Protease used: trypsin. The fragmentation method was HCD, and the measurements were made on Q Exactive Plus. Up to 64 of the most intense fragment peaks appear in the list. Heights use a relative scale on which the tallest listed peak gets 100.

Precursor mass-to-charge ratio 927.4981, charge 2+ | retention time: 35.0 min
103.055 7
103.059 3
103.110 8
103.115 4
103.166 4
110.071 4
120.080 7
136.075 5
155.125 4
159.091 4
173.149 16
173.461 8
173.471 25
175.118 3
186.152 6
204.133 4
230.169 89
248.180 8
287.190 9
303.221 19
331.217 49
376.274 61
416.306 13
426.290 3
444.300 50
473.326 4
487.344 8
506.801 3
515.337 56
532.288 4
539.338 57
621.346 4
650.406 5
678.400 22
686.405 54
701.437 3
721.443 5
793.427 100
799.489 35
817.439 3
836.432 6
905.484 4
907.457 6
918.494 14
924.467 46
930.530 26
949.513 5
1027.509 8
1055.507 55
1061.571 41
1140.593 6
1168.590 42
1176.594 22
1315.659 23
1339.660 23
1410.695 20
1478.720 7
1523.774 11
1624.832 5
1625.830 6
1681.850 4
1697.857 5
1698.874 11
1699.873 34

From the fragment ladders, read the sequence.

The precursor has m/z 927.4981 and charge 2+, which gives a neutral mass of 1852.982 Da.

Series: y; read from: C-terminus; start: water plus a proton (19.018):
y1 376.274: +357.256 = K(+229.16)
y2 539.338: +163.064 = Y
y3 686.405: +147.067 = F
y4 799.489: +113.084 = L/I
y5 930.530: +131.041 = M
y6 1061.571: +131.041 = M
y7 1176.594: +115.023 = D
y8 1339.660: +163.066 = Y
y9 1410.695: +71.035 = A
y10 1523.774: +113.079 = L/I
From the final y ion to the whole peptide (MH+): 330.21 = T with the terminal +229.16

b series, N-terminal end first, starting from the mass of a proton (1.007):
b1 331.217: +330.210 = T with the terminal +229.16
b2 444.300: +113.083 = L/I
b3 515.337: +71.037 = A
b4 678.400: +163.063 = Y
b5 793.427: +115.027 = D
b6 924.467: +131.040 = M
b7 1055.507: +131.040 = M
b8 1168.590: +113.083 = L/I
b9 1315.659: +147.069 = F
b10 1478.720: +163.061 = Y
Between the last b ion and the whole peptide (MH+ - H2O): 357.26 = K(+229.16)

Answer: the peptide is (tmt)-TLAYDMMLFYK(tmt), with calculated mass 1852.987 Da. The steps do not tell L from I, so the letters chosen there are not shown by the ladders.

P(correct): 0.99
Ion assignments: 120.08 F immonium | 136.08 Y immonium | 230.17 whole tag | 303.22 a1 | 331.22 b1 | 376.27 y1 | 416.31 a2 | 426.29 b2-H2O | 444.30 b2 | 487.34 a3 | 515.34 b3 | 539.34 y2 | 650.41 a4 | 678.40 b4 | 686.41 y3 | 793.43 b5 | 799.49 y4 | 918.49 prec-H2O 2+ | 924.47 b6 | 930.53 y5 | 1027.51 a7 | 1055.51 b7 | 1061.57 y6 | 1140.59 a8 | 1168.59 b8 | 1176.59 y7 | 1315.66 b9 | 1339.66 y8 | 1410.70 y9 | 1478.72 b10 | 1523.77 y10